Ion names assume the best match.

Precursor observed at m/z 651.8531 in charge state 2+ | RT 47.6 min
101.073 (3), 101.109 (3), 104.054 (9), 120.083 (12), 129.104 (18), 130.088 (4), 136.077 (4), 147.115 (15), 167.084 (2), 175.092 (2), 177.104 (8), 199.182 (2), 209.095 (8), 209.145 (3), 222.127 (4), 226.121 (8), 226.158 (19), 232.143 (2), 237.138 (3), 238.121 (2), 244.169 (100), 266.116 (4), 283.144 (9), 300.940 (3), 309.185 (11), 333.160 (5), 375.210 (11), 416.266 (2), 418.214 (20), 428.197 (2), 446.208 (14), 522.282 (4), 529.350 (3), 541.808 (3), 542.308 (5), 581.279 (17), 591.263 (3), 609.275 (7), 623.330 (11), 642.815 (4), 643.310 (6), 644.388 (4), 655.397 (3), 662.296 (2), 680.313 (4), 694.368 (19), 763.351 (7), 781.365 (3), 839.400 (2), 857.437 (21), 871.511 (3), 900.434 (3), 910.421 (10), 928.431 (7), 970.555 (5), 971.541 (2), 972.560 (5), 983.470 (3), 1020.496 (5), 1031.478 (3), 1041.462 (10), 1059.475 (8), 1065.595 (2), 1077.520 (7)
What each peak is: y2+ 232.14 | y4+ 416.27 | y5+ 529.35 | y8+ 871.51 | y9+ 972.56 | y10-H2O++ 541.81 | a2+ 175.09 | imm Q 101.07 | imm M 104.05
Best hit: MAQTNLDLALGR, 0.90
Mods: none
Precursor mass error: +11.9 ppm
Intensity explained: 6%
Bond coverage: 5 of 11
Observed mass: 1301.692 Da
Order taken from the database: M1-Q3, N5-D7, A9-L10, G11-R12

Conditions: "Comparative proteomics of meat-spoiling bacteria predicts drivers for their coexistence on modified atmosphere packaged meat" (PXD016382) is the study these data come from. The sample: material: bacterial cells; medium: meat simulation medium; time: exponential growth phase. The sample was digested using trypsin. How were the spectra acquired? On Q Exactive HF-X, using HCD.